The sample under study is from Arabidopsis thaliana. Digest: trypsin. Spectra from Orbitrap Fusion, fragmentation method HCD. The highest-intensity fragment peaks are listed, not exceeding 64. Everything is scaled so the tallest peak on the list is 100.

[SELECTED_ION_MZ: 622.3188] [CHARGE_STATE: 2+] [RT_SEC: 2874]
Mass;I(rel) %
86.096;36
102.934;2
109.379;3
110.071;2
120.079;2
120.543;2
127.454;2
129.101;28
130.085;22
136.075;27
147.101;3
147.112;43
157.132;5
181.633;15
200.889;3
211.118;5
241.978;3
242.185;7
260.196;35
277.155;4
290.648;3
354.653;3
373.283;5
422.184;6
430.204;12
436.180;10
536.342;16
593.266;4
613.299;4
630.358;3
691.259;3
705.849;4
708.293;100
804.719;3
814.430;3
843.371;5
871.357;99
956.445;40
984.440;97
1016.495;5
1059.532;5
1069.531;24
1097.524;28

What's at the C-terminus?
K, that is, lysine.

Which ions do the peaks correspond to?
147.112 y1+ +K | 260.196 y2+ +I | 373.283 y3+ +L | 536.342 y4+ +Y | 814.430 y6+ +YD | 1016.495 y8+ +SD | 430.204 b4+ | 593.266 b5+ +Y | 708.293 b6+ +D | 354.653 b6++ | 871.357 b7+ +Y | 436.180 b7++ | 984.440 b8+ +L | 1097.524 b9+ +I | 129.101 y1-H2O+ | 130.085 y1-NH3+ | 242.185 y2-H2O+ | 211.118 b2-NH3+ | 691.259 b6-NH3+ | 956.445 a8+ | 1069.531 a9+ | 277.155 int(YL) | 86.096 imm. L/I | 136.075 imm. Y

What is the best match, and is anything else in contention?
ARSDYDYLIK, 0.99